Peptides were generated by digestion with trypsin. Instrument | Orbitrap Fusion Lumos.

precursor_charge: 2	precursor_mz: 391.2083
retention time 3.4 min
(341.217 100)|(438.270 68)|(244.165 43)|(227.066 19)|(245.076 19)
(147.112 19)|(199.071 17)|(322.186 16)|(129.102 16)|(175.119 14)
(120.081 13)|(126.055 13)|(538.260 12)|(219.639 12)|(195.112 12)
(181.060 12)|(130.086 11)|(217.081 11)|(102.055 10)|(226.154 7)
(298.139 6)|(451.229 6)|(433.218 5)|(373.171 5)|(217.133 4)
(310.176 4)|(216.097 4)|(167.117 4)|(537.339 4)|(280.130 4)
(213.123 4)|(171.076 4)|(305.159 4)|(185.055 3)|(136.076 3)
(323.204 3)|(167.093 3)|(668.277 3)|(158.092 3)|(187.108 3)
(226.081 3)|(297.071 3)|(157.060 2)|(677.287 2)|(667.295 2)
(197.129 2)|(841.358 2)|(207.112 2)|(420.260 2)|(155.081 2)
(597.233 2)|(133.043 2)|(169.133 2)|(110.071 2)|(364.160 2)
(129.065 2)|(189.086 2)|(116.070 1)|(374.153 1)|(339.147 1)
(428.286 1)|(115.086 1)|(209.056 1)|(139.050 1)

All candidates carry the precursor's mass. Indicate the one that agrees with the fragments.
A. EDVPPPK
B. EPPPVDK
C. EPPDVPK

Best fit: A
Ion types: b and y; matched: 7 for A, 1 for B and 3 for C.

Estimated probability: 98%
Labelled peaks: 102.055 a1; 129.102 y1-H2O; 130.086 y1-NH3; 147.112 y1; 167.117 int. PP-CO; 169.133 int. VP-CO; 195.112 int. PP; 197.129 int. VP; 217.081 a2; 219.639 y4^2+; 226.154 y2-H2O; 227.066 b2-H2O; 244.165 y2; 245.076 b2; 323.204 y3-H2O; 341.217 y3; 420.260 y4-H2O; 438.270 y4; 537.339 y5